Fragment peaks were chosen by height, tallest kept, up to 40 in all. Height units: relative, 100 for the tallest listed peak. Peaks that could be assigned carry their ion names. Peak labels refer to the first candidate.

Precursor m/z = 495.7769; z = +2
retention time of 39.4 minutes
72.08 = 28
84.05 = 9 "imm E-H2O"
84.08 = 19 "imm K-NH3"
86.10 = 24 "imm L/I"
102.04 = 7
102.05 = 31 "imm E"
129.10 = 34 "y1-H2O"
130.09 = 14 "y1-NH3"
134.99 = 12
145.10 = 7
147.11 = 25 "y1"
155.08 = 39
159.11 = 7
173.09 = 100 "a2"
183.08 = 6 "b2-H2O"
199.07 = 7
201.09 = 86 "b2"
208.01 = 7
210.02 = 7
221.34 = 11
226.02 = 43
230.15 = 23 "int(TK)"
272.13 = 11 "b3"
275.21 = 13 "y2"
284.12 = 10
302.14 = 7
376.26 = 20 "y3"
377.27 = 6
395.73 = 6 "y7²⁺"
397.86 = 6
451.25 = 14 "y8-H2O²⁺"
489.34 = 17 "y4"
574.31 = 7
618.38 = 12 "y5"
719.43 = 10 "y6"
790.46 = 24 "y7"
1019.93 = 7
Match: AEATELTKK, almost certain, 99%
Matched intensity: 69% | Cleavages seen: 7 of 8 | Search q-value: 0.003 | Organism: Streptococcus pneumoniae | Neutral mass: 989.539 Da | Termini: one end was not made by the enzyme | Residues the ladder does not order: A1-E2

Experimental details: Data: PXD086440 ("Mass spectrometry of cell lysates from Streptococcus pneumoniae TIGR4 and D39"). The study covers Streptococcus pneumoniae TIGR4 and Streptococcus pneumoniae D39. Enzymatic digestion was performed using trypsin. Fragmentation was carried out by HCD, with Q Exactive HF as the instrument.